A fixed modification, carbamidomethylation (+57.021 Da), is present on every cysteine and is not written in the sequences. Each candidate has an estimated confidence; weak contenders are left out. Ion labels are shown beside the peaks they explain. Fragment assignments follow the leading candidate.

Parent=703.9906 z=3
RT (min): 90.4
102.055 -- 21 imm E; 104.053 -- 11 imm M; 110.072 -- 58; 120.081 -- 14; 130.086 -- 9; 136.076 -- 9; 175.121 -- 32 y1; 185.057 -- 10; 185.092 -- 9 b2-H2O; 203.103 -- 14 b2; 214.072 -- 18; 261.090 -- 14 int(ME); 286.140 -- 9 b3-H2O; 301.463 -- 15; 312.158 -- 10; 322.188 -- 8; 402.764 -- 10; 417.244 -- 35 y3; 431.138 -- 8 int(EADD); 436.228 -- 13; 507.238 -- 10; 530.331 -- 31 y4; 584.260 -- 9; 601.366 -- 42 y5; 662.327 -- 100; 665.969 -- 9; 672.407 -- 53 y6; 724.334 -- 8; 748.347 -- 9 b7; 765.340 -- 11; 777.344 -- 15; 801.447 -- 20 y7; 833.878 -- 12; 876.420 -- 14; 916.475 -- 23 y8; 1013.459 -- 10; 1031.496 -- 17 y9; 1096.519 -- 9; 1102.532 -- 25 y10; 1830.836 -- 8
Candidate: TTTTNTQMEADDEAALLER (near certain, 99%)
Modified residues: none
Molecular formula: C84H140N24O37S
Monoisotopic mass: 2108.9532 Da
Bond coverage: 11 of 18
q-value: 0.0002
Measured neutral mass: 2108.950 Da
Residues the ladder does not order: T3-Q7, M8-E9, L17-E18

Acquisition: Organism(s): Sus scrofa domesticus. The proteins had been digested by trypsin. MS instrument: Q Exactive HF | fragmentation: HCD.